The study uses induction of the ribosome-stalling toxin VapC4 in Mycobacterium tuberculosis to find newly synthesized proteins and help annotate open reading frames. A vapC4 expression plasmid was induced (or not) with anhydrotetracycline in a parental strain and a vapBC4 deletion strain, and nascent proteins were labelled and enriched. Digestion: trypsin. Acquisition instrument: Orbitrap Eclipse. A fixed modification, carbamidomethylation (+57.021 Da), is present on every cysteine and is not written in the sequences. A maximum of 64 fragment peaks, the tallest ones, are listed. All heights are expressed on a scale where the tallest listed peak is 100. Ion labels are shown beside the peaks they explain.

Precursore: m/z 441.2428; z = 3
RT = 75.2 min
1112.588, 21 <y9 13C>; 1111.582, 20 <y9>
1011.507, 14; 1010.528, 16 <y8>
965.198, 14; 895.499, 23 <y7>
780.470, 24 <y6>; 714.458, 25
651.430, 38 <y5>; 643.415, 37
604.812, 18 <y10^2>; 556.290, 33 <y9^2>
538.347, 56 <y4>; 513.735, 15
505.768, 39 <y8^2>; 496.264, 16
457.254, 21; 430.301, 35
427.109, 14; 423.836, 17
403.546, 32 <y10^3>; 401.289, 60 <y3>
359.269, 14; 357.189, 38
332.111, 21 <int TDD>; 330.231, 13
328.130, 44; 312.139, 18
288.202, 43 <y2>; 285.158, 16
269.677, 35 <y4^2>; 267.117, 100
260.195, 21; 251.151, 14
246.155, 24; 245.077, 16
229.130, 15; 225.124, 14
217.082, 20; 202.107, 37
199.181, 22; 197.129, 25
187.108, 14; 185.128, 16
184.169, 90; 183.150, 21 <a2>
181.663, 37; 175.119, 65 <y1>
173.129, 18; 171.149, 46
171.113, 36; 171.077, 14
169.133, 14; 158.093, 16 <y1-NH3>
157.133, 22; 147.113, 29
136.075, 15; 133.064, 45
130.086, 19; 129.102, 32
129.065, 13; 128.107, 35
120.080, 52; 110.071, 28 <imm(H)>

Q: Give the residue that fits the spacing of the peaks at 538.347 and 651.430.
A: Measured gap 113.083 versus residue mass 113.084: a match to leucine or isoleucine (L/I).

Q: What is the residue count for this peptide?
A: 11 residues long.

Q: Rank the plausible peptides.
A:
#1 LPTDDELHLIR - 99%